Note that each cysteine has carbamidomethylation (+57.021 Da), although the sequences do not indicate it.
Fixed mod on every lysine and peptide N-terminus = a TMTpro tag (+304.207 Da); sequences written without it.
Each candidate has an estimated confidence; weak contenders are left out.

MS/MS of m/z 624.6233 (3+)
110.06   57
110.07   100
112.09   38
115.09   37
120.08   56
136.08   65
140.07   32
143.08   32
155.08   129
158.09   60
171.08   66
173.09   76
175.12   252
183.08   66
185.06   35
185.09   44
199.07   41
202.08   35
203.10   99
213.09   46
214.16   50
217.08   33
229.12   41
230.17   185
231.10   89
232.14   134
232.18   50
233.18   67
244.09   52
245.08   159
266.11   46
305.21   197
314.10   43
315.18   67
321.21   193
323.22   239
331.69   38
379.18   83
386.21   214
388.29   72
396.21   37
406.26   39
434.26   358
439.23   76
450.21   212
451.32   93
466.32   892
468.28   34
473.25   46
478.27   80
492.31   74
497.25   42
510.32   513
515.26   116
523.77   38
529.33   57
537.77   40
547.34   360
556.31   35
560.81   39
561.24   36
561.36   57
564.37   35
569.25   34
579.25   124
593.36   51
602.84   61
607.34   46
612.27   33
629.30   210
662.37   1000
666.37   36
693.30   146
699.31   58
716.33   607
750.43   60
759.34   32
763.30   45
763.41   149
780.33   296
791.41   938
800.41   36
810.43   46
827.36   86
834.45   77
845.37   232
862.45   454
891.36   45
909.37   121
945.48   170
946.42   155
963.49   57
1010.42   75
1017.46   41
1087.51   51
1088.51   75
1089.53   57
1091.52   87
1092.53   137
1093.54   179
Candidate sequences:
#1 ELDEATESNEAM[+15.9949]GR - 99%
Formula: C68[13C]7H123N19[15N]2O32S
Monoisotopic mass: 1870.8539 Da
Precursor error: -3.1 ppm
Source protein: Myosin-11 (MYH11, P35749)
Neutral mass: 1870.848 Da
Interpreted peaks:
- 175.12: y1
- 232.14: y2
- 379.18: y3
- 450.21: y4
- 579.25: y5
- 693.30: y6
- 780.33: y7
- 909.37: y8
- 1010.42: y9
- 434.26: b1
- 547.34: b2
- 662.37: b3
- 791.41: b4
- 862.45: b5
- 963.49: b6
- 158.09: y1-NH3
- 315.18: y3-CH4SO
- 386.21: y4-CH4SO
- 515.26: y5-CH4SO
- 561.24: y5-H2O
- 629.30: y6-CH4SO
- 716.33: y7-CH4SO
- 763.30: y7-NH3
- 845.37: y8-CH4SO
- 891.36: y8-H2O
- 946.42: y9-CH4SO
- 1017.46: y10-CH4SO
- 529.33: b2-H2O
- 945.48: b6-H2O
- 406.26: a1
- 763.41: a4
- 834.45: a5
- 155.08: internal-AT-H2O
- 173.09: internal-AT
- 199.07: internal-ES-H2O
- 202.08: internal-SN
- 203.10: internal-TE-CO
- 213.09: internal-TE-H2O
- 217.08: internal-ES
- 229.12: internal-LD
- 231.10: internal-TE
- 244.09: internal-NE
- 245.08: internal-DE
- 112.09: immonium R-NH3
- 305.21: cleaved tag

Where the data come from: Taxonomy: Homo sapiens. Peptides were produced with trypsin as the protease. Acquisition details: instrument Orbitrap Exploris 480, fragmentation HCD.